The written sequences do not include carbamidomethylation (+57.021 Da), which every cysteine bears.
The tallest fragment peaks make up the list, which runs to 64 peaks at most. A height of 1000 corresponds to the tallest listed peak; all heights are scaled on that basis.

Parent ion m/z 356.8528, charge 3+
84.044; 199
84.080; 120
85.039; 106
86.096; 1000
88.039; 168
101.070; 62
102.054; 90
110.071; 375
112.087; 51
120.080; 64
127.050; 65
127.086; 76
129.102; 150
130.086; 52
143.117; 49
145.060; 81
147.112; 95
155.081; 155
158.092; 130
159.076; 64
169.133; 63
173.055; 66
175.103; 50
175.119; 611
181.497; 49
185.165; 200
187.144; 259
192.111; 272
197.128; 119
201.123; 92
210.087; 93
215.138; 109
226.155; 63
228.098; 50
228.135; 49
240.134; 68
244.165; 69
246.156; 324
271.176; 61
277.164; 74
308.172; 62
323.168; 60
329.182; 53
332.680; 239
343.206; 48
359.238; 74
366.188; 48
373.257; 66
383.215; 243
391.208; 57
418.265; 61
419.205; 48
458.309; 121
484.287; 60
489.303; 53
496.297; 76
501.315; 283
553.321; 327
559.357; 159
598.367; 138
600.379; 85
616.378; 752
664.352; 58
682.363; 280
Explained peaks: 175.12 y(1) +R; 246.16 y(2) +A; 383.22 y(3) +H; 192.11 y(3)++; 496.30 y(4) +L; 553.32 y(5) +G; 277.16 y(5)++; 682.36 y(6) +E; 173.06 b(2) +DG; 158.09 y(1)-NH3; 366.19 y(3)-NH3; 664.35 y(6)-H2O; 332.68 y(6)-H2O++; 88.04 a(1); 145.06 a(2); 159.08 internal-GT; 187.14 internal-TI-CO; 197.13 internal-TI-H2O; 215.14 internal-TI; 308.17 internal-GLH; 84.04 Imm-E-H2O; 86.10 Imm-L/I; 102.05 Imm-E; 110.07 Imm-H; 112.09 Imm-R-NH3
Candidates: {"DGTIEGLHAR": "99%"}
Matched intensity: 57%; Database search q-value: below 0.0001; Protein match: Uncharacterized protein (TGME49_258458, S8F116); Protein positions: 92-101; Species: Toxoplasma gondii; Observed mass: 1067.537 Da

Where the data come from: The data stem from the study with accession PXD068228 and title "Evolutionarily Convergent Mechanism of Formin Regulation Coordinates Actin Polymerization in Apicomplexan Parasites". The sample was prepared from Toxoplasma gondii ME49. The sample: strain: ME49; extract: in-gel tryptic digest. Proteolytic enzyme: trypsin. Instrument = Orbitrap Eclipse.